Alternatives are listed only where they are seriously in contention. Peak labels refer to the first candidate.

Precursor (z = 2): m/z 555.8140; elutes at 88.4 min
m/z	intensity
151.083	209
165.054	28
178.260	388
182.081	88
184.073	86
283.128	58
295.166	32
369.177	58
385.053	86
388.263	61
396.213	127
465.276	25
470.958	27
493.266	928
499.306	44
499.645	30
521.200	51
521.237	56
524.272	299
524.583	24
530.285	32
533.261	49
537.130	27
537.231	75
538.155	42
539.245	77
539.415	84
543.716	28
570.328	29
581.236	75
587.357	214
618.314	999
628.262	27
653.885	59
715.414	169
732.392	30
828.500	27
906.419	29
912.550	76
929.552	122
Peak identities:
ion	m/z
y1 +Y	182.08
y2 +T	283.13
y3 +L	396.21
y4 +Q	524.27
b5	587.36
b6 +Q	715.41
b7 +L	828.50
b8 +T	929.55
b5-NH3	570.33
Shortlist:
- FVLNIQLTY [0.99]
Modifications: none
Chemical formula: C54H83N11O14
Calculated mass: 1109.6121 Da
Error: +1.2 ppm
Protein: Unconventional myosin-Vc (MYO5C, Q9NQX4)
Precursor neutral mass: 1109.613 Da
Order taken from the database: F1-I5

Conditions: The sample was obtained from Homo sapiens. The samples were not digested with a protease. Fragmentation was carried out by CID, with Orbitrap Fusion Lumos as the instrument.